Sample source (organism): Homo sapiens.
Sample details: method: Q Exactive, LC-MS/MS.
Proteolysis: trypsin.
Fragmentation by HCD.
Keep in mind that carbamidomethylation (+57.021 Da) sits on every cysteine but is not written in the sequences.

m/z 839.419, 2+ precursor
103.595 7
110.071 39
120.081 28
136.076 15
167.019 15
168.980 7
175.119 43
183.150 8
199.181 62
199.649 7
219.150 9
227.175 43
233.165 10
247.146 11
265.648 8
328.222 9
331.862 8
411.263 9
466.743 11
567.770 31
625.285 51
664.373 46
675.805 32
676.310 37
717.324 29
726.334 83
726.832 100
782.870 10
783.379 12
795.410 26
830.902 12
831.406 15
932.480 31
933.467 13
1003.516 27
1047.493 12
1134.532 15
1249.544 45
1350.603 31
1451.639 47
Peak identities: {"y1": 175.119, "y5": 664.373, "y6": 795.410, "y7": 932.480, "y7++": 466.743, "y8": 1047.493, "y9": 1134.532, "y9++": 567.770, "y10": 1249.544, "y10++": 625.285, "y11": 1350.603, "y11++": 675.805, "y12": 1451.639, "y12++": 726.334, "y13++": 782.870, "b2": 227.175, "b3": 328.222, "y12-H2O++": 717.324, "b4-H2O": 411.263, "a2": 199.181, "prec-NH3++": 830.902, "H immonium": 110.071, "F immonium": 120.081, "y11++ isotope": 676.310, "y12++ isotope": 726.832, "y13++ isotope": 783.379, "prec-NH3++ isotope": 831.406}
Leading candidate: LLTTN[Deamidated]SDHMTFLQR (confidence 0.99)
Molecular formula: C72H116N20O24S | Precursor neutral mass: 1676.823 Da | Order not shown by the fragments: T10-Q13